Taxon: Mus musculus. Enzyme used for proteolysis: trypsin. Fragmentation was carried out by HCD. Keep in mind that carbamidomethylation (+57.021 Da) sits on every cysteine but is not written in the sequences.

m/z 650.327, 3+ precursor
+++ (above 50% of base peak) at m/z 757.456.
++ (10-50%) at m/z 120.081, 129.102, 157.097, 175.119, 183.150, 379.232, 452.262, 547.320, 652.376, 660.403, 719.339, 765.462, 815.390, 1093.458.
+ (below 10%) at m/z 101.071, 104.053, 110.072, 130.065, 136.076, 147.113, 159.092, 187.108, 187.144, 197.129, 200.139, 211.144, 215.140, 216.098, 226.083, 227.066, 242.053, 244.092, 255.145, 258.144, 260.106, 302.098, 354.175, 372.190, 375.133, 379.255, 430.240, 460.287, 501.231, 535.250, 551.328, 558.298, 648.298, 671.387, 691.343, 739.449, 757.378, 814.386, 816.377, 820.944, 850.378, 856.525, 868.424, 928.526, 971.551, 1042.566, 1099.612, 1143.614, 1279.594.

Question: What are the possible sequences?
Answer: AKDDAFAMQDVPLSSVVR (fairly confident)

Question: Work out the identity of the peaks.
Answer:
  101.071 immonium Q
  104.053 immonium M
  120.081 immonium F
  175.119 y1
  183.150 int PL-CO
  187.108 int SV
  197.129 int VP
  200.139 b2
  211.144 int PL
  216.098 int QD-CO
  244.092 int QD
  260.106 int MQ
  302.098 int DDA
  375.133 int MQD
  379.232 y7 2+
  460.287 y4
  501.231 b5
  547.320 y5
  648.298 b6
  660.403 y6
  691.343 a7
  719.339 b7
  739.449 y7-H2O
  757.456 y7
  850.378 b8
  856.525 y8
  971.551 y9
  1093.458 b10
  1099.612 y10